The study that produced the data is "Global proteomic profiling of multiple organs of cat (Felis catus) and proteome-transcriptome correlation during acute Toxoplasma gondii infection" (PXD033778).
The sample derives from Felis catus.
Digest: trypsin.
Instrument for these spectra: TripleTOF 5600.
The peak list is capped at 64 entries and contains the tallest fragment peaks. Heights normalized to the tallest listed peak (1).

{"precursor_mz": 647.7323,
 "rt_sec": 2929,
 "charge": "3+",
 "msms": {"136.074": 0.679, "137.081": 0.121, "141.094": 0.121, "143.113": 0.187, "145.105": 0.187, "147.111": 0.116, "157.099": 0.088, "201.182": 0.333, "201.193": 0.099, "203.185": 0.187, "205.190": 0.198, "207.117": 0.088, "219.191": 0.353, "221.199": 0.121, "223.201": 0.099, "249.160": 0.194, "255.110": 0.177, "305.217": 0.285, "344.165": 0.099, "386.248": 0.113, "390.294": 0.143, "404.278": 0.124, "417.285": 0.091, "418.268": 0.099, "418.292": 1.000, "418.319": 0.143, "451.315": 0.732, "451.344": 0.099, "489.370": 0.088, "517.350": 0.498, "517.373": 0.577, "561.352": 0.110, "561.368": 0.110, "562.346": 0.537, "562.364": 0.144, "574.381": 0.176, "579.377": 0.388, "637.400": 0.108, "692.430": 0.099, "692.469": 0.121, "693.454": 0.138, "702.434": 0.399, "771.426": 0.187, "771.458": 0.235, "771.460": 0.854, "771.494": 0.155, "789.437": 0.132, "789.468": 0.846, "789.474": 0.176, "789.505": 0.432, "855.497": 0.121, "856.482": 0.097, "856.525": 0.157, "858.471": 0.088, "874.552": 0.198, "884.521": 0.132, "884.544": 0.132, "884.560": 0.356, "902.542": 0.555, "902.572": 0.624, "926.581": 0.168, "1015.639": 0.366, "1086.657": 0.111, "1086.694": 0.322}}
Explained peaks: 451.315 (y1), 579.377 (y2), 692.469 (y3), 418.292 (b1), 517.373 (b2), 574.381 (b3), 702.434 (b4), 789.474 (b5), 902.572 (b6), 1015.639 (b7), 1086.694 (b8), 561.368 (y2-18), 562.346 (y2-17), 771.460 (b5-18), 884.544 (b6-18), 489.370 (a2), 136.074 (Imm-Y)
Ranking: {"[+304.2054]-LVGQSIIAYLQK[+304.2054]": "very high, 99%"}
Elemental formula: C76[13C]14H153N21[15N]2O23; Mass error: -8.7 ppm; Share of listed intensity explained: 45%; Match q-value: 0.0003; Species: Felis catus; Measured neutral mass: 1940.175 Da